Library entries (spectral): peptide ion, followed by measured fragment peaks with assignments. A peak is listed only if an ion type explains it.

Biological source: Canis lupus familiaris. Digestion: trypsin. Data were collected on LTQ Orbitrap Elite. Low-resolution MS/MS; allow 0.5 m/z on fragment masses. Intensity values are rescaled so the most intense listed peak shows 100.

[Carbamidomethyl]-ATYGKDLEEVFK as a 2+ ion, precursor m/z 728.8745
294.1 12 y2
375.2 8 b3-H2O
582.4 13 b10++
614.6 17 y10++
651.3 11 y5
664.9 35 y11++
693.5 26 b6
719.7 100 parent-H2O++
764.4 8 y6
879.5 25 y7
880.5 7 y7 isotope
935.5 14 b8
1007.7 8 y8
1064.5 33 b9 or y9
1163.6 15 b10
1164.7 8 b10 isotope
1227.7 31 y10
1228.8 7 y10 isotope
Certainty: highly likely

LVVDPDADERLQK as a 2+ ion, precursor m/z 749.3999
312.2 5 b3
399.2 9 a4
427.2 26 b4
527.4 14 y9-H2O++ or y4-NH3
536.3 100 y9++
594.1 26 y10++
639.3 8 b6
643.5 74 y11++
673.5 25 y5
674.5 5 y5 isotope
692.9 17 y12++
788.5 10 y6
825.4 13 b8
841.5 6 y7-H2O
859.4 28 y7
860.5 9 y7 isotope
1053.5 6 y9-H2O
1054.5 7 y9-NH3
1071.5 95 y9
1072.6 33 y9 isotope
1186.5 22 y10
1187.6 10 y10 isotope
1223.7 6 b11
1285.5 14 y11
Certainty: almost certain

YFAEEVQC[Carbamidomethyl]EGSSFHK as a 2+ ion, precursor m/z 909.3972
605.3 12 y5
640.2 15 b5
645.4 20 y6-NH3 or y11-H2O++
662.4 34 y6
739.3 28 b6
754.3 57 y13++
951.3 54 y8
1062.5 33 y9-NH3
1079.6 56 y9
1178.6 53 y10
1290.5 29 y11-NH3
1307.6 100 y11
1507.7 47 y13
Certainty: almost certain